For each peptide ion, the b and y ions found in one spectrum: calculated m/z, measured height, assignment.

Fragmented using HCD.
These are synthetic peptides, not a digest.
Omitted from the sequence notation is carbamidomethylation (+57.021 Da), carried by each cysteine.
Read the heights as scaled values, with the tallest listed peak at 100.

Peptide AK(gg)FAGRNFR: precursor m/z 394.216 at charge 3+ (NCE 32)
* 555.302	7 y8 2+
* 436.230	2 y3
* 434.233	100 y7 2+
* 360.699	13 y6 2+
* 325.180	3 y5 2+
* 322.187	1 y2
* 175.119	4 y1

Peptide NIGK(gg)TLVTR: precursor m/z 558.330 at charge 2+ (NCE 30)
* 888.526	100 y7
* 831.505	11 y6
* 589.367	18 y5
* 501.309	21 y8 2+
* 444.767	16 y7 2+
* 416.256	6 y6 2+
* 375.235	10 y3
* 276.167	10 y2
* 228.134	21 b2
* 175.119	5 y1

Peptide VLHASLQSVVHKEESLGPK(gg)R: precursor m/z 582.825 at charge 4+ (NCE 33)
* 1294.686	3 y10
* 1157.627	12 y9
* 1029.532	13 y8
* 954.518	7 y16 2+
* 900.490	8 y7
* 854.460	5 y14 2+
* 836.462	11 b8
* 822.939	7 b15 2+
* 790.431	32 y13 2+
* 771.447	11 y6
* 749.430	7 b7
* 746.915	11 y12 2+
* 706.047	18 y18 3+
* 697.381	36 y11 2+
* 684.415	11 y5
* 660.360	12 y17 3+
* 650.380	4 b12 2+
* 647.847	41 y10 2+
* 621.372	10 b6
* 579.317	18 y9 2+
* 571.331	100 y4
* 514.310	54 y3
* 508.288	12 b5
* 432.234	3 y10 3+
* 421.256	12 b4
* 418.735	3 b8 2+
* 417.257	7 y2
* 386.227	4 y6 2+
* 375.219	4 b7 2+
* 350.219	26 b3
* 286.169	19 y4 2+
* 257.658	35 y3 2+
* 213.160	6 b2
* 175.119	14 y1

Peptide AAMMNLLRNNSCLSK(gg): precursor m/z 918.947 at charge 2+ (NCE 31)
* 1576.739	24 b14
* 1489.707	37 b13
* 1432.733	17 y11
* 1376.623	30 b12
* 1318.690	14 y10
* 1216.593	23 b11
* 1205.606	25 y9
* 1129.561	17 b10
* 1092.521	29 y8
* 1015.518	7 b9
* 901.475	25 b8
* 708.334	9 y5
* 632.289	9 b6
* 621.302	13 y4
* 461.272	21 y3
* 348.188	100 y2
* 274.122	19 b3
* 261.156	66 y1

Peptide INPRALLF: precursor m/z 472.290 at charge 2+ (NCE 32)
* 830.488	20 y7
* 778.493	17 b7
* 716.445	100 y6
* 665.409	30 b6
* 619.393	2 y5
* 552.325	8 b5
* 481.288	2 b4
* 358.726	1 y6 2+
* 333.208	2 b6 2+
* 279.170	7 y2
* 228.134	14 b2
* 166.086	34 y1

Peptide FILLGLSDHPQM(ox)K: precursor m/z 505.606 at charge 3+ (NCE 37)
* 1141.567	6 y10
* 1028.483	39 y9
* 971.461	5 y8
* 858.377	36 y7
* 771.345	6 y6
* 656.318	20 y5
* 627.829	5 y11 2+
* 571.287	22 y10 2+
* 519.260	94 y4
* 514.745	30 y9 2+
* 486.234	13 y8 2+
* 429.692	16 y7 2+
* 422.207	6 y3
* 374.244	12 b3
* 328.663	3 y5 2+
* 294.148	34 y2
* 261.160	100 b2
* 147.113	19 y1

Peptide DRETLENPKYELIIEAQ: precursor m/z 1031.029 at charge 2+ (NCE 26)
* 1601.817	3 b13
* 1488.733	5 b12
* 1375.649	7 b11
* 1317.705	3 y11
* 1246.606	10 b10
* 1203.662	9 y10
* 1083.543	20 b9
* 978.514	5 y8
* 973.515	21 y16 2+
* 957.994	74 b16 2+
* 922.475	77 b15 2+
* 858.395	100 b7
* 857.954	62 b14 2+
* 815.451	5 y7
* 801.412	69 b13 2+
* 744.870	39 b12 2+
* 688.328	17 b11 2+
* 686.408	4 y6
* 623.807	5 b10 2+
* 615.310	16 b5
* 573.324	8 y5
* 502.226	6 b4
* 460.240	25 y4
* 401.178	4 b3
* 347.156	12 y3
* 272.135	4 b2
* 218.114	25 y2
* 147.076	18 y1

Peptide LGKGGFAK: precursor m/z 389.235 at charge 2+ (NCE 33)
* 664.378	92 y7
* 631.356	4 b7
* 607.356	22 y6
* 560.319	7 b6
* 479.261	100 y5
* 422.240	11 y4
* 413.251	2 b5
* 365.218	8 y3
* 356.229	2 b4
* 332.692	29 y7 2+
* 304.182	11 y6 2+
* 299.208	1 b3
* 218.150	21 y2
* 171.113	7 b2
* 147.113	32 y1

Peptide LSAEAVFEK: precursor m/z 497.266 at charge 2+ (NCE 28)
* 880.441	100 y8
* 793.409	100 y7
* 722.372	30 y6
* 593.329	30 y5
* 522.292	13 y4
* 472.240	1 b5
* 440.724	2 y8 2+
* 423.224	27 y3
* 401.203	2 b4
* 397.208	1 y7 2+
* 276.155	7 y2
* 272.160	2 b3
* 201.123	37 b2
* 147.113	6 y1

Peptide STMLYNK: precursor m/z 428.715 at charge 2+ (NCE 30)
* 769.391	10 y6
* 668.344	100 y5
* 537.303	80 y4
* 433.212	2 b4
* 424.219	82 y3
* 334.675	3 y5 2+
* 320.127	6 b3
* 269.155	1 y4 2+
* 261.156	69 y2
* 189.087	50 b2
* 147.113	40 y1

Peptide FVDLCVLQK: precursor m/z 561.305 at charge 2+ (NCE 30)
* 974.534	11 y8
* 875.466	100 y7
* 760.439	15 y6
* 647.354	17 y5
* 635.286	1 b5
* 487.324	5 y4
* 388.255	11 y3
* 362.171	15 b3
* 275.171	7 y2
* 247.144	21 b2
* 147.113	6 y1